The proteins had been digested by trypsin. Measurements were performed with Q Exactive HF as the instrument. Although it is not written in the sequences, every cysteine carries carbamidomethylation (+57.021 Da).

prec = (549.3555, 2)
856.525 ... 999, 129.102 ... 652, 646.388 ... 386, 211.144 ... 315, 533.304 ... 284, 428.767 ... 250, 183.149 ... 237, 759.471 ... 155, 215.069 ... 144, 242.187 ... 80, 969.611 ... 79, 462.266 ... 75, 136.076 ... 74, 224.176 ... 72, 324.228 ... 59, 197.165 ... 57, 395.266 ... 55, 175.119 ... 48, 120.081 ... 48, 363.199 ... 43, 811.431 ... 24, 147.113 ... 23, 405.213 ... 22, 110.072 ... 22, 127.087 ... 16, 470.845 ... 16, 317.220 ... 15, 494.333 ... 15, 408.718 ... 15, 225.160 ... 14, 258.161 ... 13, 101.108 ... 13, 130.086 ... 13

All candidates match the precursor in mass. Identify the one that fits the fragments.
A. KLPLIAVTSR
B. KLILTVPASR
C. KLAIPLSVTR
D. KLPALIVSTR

The peptide is KLPLIAVTSR (A). The b and y ion matches total 10 for A, 5 for B, 6 for C and 8 for D.

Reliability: very strong
Peaks accounted for:
* 101.108 = a1
* 175.119 = y1
* 183.149 = int(LP-28)
* 211.144 = int(LP)
* 224.176 = b2-18
* 225.160 = b2-17
* 242.187 = b2
* 324.228 = int(LPL)
* 363.199 = y3
* 395.266 = int(PLIA)
* 428.767 = y8(2+)
* 462.266 = y4
* 494.333 = int(PLIAV)
* 533.304 = y5
* 646.388 = y6
* 759.471 = y7
* 856.525 = y8
* 969.611 = y9